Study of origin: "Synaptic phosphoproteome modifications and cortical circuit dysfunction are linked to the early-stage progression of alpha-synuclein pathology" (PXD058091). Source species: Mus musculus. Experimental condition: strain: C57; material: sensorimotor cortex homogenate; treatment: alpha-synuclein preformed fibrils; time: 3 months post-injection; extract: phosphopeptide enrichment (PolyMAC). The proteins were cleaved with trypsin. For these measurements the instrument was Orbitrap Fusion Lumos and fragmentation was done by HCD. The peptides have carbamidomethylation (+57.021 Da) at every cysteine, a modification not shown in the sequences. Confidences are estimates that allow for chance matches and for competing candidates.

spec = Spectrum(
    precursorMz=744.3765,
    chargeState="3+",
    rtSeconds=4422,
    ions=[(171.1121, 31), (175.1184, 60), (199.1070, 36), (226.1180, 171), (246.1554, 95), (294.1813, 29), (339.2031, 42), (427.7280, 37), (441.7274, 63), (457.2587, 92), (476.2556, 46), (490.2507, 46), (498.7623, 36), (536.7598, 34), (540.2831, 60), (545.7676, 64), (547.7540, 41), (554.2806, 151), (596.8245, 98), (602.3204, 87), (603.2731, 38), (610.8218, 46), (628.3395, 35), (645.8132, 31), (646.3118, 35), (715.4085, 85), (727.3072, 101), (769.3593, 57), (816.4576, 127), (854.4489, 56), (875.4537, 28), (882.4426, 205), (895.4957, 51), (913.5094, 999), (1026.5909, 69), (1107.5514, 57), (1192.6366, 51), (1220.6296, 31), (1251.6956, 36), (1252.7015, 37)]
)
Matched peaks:
- y1 +R, 175.1184
- y2 +A, 246.1554
- y5 +NLE, 602.3204
- y6 +L, 715.4085
- y7 +T, 816.4576
- y8 +P, 913.5094
- y8++, 457.2587
- y9 +I, 1026.5909
- y11 +PQ, 1251.6956
- b10++, 603.2731
- y8-H2O, 895.4957
- b7-H3PO4, 769.3593
- b8-H3PO4, 882.4426
- b8-H3PO4++, 441.7274
- b9-H3PO4++, 490.2507
- b10-H3PO4, 1107.5514
- b10-H3PO4++, 554.2806
- b11-H3PO4, 1220.6296
- b11-H3PO4++, 610.8218
- int. PT-CO, 171.1121
- int. PT, 199.1070
- int. PQ, 226.1180
- int. LPQ, 339.2031
- y11 13C, 1252.7015
Interpretation: DGEKRNS[Phospho]LPQIPTLNLEAR
Match probability: 99%
Other candidates: none
Molecular formula: C91H156N29O34P | Mass error: -1.4 ppm | Source protein: Protein-tyrosine kinase 2-beta (Ptk2b, Q9QVP9) | Neutral mass: 2230.108 Da | Order not fixed by the main ion series: D1-L8, P9-Q10, N15-E17